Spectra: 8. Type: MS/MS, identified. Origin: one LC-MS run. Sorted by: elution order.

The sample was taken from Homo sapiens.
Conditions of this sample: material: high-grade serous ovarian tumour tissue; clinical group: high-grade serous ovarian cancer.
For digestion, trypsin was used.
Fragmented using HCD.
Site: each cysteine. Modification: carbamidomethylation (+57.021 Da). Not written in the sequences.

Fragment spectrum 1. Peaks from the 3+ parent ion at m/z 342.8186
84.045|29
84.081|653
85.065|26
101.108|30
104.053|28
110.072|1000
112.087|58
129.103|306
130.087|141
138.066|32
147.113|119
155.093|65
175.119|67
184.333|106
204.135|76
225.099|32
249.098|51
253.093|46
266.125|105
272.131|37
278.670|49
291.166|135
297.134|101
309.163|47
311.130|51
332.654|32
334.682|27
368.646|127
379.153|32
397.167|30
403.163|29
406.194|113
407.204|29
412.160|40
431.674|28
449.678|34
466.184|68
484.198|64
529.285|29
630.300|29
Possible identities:
* HQMSHDSGK	secure
Calculated monoisotopic mass: 1025.4349 Da
Matched intensity: 83%
Stretches of unproven order: none
Fragment matches: imm H (110.072) | imm K-NH3 (84.081) | y1-H2O (129.103) | y1-NH3 (130.087) | y3 (291.166) | b6²⁺ (368.646) | y1 (147.113) | y4 (406.194) | b2 (266.125) | y8³⁺ (297.134) | y2 (204.135) | b4-H2O (466.184) | b4 (484.198) | b5²⁺ (311.130) | b2-NH3 (249.098) | int(HD) (253.093) | b7²⁺ (412.160) | y5²⁺ (272.131) | int(SH) (225.099) | b3-H2O (379.153) | b3 (397.167) | imm K (101.108) | imm Q-NH3 (84.045) | imm M (104.053)

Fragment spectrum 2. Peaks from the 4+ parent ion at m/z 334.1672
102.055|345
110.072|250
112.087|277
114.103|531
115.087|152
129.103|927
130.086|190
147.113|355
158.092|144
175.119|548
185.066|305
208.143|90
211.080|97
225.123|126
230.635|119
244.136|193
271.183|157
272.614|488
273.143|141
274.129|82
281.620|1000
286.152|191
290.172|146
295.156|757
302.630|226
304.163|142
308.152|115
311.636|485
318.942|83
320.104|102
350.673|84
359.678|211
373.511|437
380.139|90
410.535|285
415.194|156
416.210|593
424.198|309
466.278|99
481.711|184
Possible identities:
* SKRDEEERER	secure
Calculated monoisotopic mass: 1332.6382 Da
Matched intensity: 42%
Stretches of unproven order: none
Fragment matches: y4²⁺ (295.156) | y9³⁺ (416.210) | y1 (175.119) | y8³⁺ (373.511) | imm E (102.055) | y6²⁺ (424.198) | imm R-NH3 (112.087) | y5²⁺ (359.678) | b4²⁺ (244.136) | y2-H2O (286.152) | y7²⁺ (481.711) | y6-H2O²⁺ (415.194) | y1-NH3 (158.092) | y2 (304.163) | y3²⁺ (230.635) | y5-H2O²⁺ (350.673)

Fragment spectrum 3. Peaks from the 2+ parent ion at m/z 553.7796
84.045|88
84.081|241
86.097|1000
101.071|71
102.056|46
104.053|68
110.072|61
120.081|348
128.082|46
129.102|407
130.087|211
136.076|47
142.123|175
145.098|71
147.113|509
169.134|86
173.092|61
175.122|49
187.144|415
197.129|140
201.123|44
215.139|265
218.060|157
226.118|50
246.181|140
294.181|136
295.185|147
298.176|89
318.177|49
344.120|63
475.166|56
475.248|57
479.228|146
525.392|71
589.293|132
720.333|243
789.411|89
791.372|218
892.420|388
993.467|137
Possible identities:
* ITTAMNNDVK	secure
Calculated monoisotopic mass: 1105.5438 Da
Matched intensity: 71%
Stretches of unproven order: N7-D8
Fragment matches: imm L/I (86.097) | y1 (147.113) | a2 (187.144) | y1-H2O (129.102) | y8 (892.420) | b2 (215.139) | y6 (720.333) | imm K-NH3 (84.081) | y7 (791.372) | y1-NH3 (130.087) | b2-H2O (197.129) | y2 (246.181) | y9 (993.467) | y5 (589.293) | b3-H2O (298.176) | int(TA-CO) (145.098) | imm M (104.053) | int(NND) (344.120) | int(TA) (173.092) | y4 (475.248)

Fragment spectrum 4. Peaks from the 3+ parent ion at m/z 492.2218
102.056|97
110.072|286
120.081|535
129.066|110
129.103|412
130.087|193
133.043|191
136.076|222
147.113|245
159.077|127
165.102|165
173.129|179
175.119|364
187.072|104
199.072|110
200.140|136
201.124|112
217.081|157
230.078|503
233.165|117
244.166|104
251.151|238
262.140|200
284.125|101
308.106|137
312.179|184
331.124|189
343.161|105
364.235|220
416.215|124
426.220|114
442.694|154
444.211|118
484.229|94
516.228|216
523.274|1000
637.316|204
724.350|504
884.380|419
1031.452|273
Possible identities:
* TN[Deamidated]NIFCSNPNHR	probable
* TNN[Deamidated]IFCSNPNHR	outside chance
Same sequence; the site is what is uncertain.
Calculated monoisotopic mass: 1473.6419 Da
Matched intensity: 67%
Stretches of unproven order: T1-N2
Fragment matches, assuming the first: y4 (523.274) | imm F (120.081) | y6 (724.350) | int(N[Deamidated]N) (230.078) | y7 (884.380) | y1 (175.119) | imm H (110.072) | y8 (1031.452) | y8²⁺ (516.228) | y5 (637.316) | y4²⁺ (262.140) | imm C(cam) (133.043) | b3 (331.124) | y2 (312.179) | b2 (217.081) | y7²⁺ (442.694) | int(FC) (308.106) | a4 (416.215) | b4 (444.211) | y3 (426.220) | b2-H2O (199.072) | int(N[Deamidated]NI) (343.161)

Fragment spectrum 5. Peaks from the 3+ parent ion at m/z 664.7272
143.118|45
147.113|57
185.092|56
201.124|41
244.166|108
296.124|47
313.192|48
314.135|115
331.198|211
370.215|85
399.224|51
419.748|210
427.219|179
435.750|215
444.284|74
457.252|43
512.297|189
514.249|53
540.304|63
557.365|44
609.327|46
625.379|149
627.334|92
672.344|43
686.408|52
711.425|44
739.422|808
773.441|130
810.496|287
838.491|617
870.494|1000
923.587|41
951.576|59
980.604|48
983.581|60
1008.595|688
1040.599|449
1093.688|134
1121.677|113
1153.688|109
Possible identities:
* RINAGLNVIGIPSEIISPK with an M+1 precursor	probable
Calculated monoisotopic mass: 1990.1575 Da
Matched intensity: 95%
Stretches of unproven order: R1-G5
Fragment matches: y8 (870.494) | b7 (739.422) | b10 (1008.595) | b8 (838.491) | y10 (1040.599) | a8 (810.496) | y8²⁺ (435.750) | y3 (331.198) | b8²⁺ (419.748) | b5 (512.297) | int(IPSE) (427.219) | b6 (625.379) | a11 (1093.688) | y7 (773.441) | int(PSE) (314.135) | b11 (1121.677) | y11 (1153.688) | y2 (244.166) | int(PSEIIS) (627.334) | b7²⁺ (370.215) | y4 (444.284) | int(PSEII) (540.304) | y9 (983.581) | b9 (951.576) | y1 (147.113) | int(PS) (185.092) | y6 (686.408) | a10 (980.604) | b6²⁺ (313.192) | int(PSE-H2O) (296.124) | y5 (557.365) | a7 (711.425) | int(IS) (201.124)

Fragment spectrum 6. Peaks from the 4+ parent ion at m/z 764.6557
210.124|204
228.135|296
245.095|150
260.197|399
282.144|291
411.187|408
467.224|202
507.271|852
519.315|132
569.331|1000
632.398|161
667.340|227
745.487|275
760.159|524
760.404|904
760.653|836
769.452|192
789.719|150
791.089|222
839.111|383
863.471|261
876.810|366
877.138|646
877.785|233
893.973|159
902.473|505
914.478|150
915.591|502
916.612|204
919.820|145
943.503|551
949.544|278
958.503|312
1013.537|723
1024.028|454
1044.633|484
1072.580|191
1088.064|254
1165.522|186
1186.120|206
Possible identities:
* QVAELGSPVKMEEEIRQQSDEVLTVIK	probable
Calculated monoisotopic mass: 3054.5907 Da
Matched intensity: 55%
Stretches of unproven order: Q1-V2, G6-S7, P8-V9, E13-V25, I26-K27
Fragment matches: parent-NH3⁴⁺ (760.404) | parent-NH3⁴⁺ M+1 (760.653) | y23³⁺ M+1 (877.138) | y25³⁺ (943.503) | parent-H2O⁴⁺ (760.159) | y17²⁺ (1024.028) | b4-NH3 (411.187) | y2 (260.197) | y22³⁺ (839.111) | y23³⁺ (876.810) | y16²⁺ (958.503) | b2 (228.135) | b3-NH3 (282.144) | b9-H2O (863.471) | y18²⁺ (1088.064) | b7-H2O (667.340) | y20³⁺ (791.089) | y20²⁺ (1186.120) | b2-H2O (210.124) | y15²⁺ (893.973) | y24³⁺ (919.820)

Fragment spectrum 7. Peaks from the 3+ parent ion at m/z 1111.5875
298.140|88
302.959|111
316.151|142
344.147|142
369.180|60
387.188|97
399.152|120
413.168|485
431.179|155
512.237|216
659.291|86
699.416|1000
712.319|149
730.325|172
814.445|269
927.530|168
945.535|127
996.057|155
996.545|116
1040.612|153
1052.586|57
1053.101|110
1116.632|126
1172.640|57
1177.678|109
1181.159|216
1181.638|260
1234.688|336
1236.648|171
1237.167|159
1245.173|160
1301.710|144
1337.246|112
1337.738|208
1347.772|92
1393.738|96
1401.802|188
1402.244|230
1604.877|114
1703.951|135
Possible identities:
* DDISVEALQEQLTSVVQEIGHLIDPIATAAR with an M+1 precursor	probable
Calculated monoisotopic mass: 3330.7307 Da
Matched intensity: 78%
Stretches of unproven order: D1-I3, V5-E6, S14-V15, Q17-E18, P25-R31
Fragment matches: y7 (699.416) | b4-H2O (413.168) | y12 (1234.688) | y8 (814.445) | y22²⁺ (1181.159) | b5-H2O (512.237) | y25²⁺ M+1 (1337.738) | b7 (730.325) | y23-NH3²⁺ (1236.648) | y9 (927.530) | y23²⁺ (1245.173) | b4 (431.179) | y19²⁺ (996.057) | y10 (1040.612) | b7-H2O (712.319) | y24²⁺ (1301.710) | b3 (344.147) | a3 (316.151) | y16 (1703.951) | y18²⁺ (945.535) | y21²⁺ (1116.632) | y15 (1604.877) | y25²⁺ (1337.246) | y11 (1177.678) | int(SVEA) (387.188) | y13 (1347.772) | b6 (659.291) | y20²⁺ (1052.586) | y22-NH3²⁺ (1172.640)

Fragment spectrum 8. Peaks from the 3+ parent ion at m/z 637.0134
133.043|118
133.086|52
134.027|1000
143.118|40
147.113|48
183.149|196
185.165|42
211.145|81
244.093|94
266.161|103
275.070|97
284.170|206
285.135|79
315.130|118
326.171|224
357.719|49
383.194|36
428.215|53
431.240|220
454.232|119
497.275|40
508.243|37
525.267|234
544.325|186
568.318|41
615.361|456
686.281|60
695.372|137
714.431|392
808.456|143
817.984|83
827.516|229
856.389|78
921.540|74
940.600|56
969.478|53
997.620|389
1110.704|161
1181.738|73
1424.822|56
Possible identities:
* [Carbamyl]-ACPLDQAIGLLVAIFHK	probable
Calculated monoisotopic mass: 1908.0291 Da
Matched intensity: 68%
Stretches of unproven order: A1-C2, P3-L4, D5-Q6
Fragment matches: y5 (615.361) | y6 (714.431) | y9 (997.620) | int(PLDQA) (525.267) | y7 (827.516) | int(PLD) (326.171) | y3 (431.240) | y2 (284.170) | int(PL-CO) (183.149) | y4 (544.325) | y10 (1110.704) | int(PLDQ) (454.232) | imm C(cam) (133.043) | int(DQA) (315.130) | y2-H2O (266.161) | int(DQ) (244.093) | y15²⁺ (817.984) | int(PL) (211.145) | int(FH) (285.135) | y11 (1181.738) | y8 (940.600) | y13 (1424.822) | int(LDQA) (428.215) | y6²⁺ (357.719) | y1 (147.113)